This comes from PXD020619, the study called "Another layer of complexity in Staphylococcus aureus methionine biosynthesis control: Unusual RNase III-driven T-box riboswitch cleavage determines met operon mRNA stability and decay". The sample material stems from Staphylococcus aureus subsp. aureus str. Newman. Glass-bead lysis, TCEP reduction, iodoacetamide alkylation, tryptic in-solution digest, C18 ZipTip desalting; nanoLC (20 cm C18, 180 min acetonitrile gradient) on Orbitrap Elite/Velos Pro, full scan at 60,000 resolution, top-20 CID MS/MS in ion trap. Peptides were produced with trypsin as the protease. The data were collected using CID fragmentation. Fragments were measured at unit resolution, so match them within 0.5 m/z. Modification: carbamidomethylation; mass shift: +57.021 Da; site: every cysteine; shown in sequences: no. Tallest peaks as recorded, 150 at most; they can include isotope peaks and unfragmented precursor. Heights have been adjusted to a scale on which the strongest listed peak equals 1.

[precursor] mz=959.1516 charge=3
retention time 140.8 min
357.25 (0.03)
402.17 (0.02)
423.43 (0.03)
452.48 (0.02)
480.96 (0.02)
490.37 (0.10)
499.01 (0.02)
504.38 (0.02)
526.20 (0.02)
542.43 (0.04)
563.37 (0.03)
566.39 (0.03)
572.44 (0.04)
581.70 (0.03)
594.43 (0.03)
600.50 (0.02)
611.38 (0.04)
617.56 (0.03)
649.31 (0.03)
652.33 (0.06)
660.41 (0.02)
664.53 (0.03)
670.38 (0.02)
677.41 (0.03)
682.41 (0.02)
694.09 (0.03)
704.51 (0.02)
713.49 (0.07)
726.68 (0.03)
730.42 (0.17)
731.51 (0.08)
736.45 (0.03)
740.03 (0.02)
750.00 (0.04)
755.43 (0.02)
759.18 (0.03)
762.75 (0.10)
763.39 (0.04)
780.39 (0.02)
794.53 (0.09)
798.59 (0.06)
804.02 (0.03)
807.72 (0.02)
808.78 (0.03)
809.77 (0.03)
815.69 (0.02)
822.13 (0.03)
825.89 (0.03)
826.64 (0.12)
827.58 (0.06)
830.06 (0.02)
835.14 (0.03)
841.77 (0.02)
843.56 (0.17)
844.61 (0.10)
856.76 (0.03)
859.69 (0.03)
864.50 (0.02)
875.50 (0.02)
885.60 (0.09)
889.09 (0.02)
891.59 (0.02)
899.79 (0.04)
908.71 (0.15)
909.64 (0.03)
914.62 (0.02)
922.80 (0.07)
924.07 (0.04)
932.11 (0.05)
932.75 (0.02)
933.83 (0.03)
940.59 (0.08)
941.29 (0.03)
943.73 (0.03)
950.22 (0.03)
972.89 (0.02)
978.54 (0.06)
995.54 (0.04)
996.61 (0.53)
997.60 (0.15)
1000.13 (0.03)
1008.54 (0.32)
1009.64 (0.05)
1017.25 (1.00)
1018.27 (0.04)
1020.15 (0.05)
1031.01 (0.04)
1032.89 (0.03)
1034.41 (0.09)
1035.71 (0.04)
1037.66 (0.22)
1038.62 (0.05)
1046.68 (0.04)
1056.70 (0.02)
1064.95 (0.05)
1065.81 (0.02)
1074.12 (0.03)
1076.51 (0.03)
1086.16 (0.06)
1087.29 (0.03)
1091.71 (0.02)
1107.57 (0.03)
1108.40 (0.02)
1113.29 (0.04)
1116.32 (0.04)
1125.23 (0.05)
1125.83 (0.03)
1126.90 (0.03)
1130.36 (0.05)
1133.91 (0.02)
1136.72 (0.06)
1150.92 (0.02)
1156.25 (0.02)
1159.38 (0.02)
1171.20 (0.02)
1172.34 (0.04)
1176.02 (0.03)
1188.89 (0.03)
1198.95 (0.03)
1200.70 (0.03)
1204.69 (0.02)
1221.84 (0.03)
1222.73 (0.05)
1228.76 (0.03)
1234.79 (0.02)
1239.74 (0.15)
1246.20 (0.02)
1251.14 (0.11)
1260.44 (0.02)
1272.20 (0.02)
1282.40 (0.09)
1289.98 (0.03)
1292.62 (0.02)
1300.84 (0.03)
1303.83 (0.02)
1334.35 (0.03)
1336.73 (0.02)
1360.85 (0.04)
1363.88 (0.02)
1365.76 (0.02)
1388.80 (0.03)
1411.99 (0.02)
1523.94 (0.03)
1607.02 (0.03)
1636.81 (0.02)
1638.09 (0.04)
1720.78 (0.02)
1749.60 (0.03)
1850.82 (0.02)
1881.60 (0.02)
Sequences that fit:
1. IIFNEIIPDSFAYINEPTQENLER(+10.01) (very high)
Chemical formula: C124[13C]6H197N27[15N]4O42
Monoisotopic mass: 2874.4315 Da
Error: +0.5 ppm
Matched intensity: 41%
Bond coverage: 8 of 23
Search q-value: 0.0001
Stretches of unproven order: I1-I6, D9-A12, N15-E16, P17-Q19, E20-R24
Peak identities: 670.38 = y5+, 713.49 = b6-NH3+, 730.42 = b6+, 731.51 = b6+ isotope, 762.75 = b13++, 826.64 = b7-NH3+, 827.58 = b7-NH3+ isotope, 843.56 = b7+, 844.61 = b7+ isotope, 940.59 = b8+, 978.54 = y8-H2O+, 996.61 = y8+, 997.60 = y8+ isotope, 1017.25 = y17++, 1037.66 = b9-H2O+, 1107.57 = y9-H2O+, 1108.40 = y9-H2O+ isotope, 1239.74 = y10+, 1360.85 = b12+, 1523.94 = b13+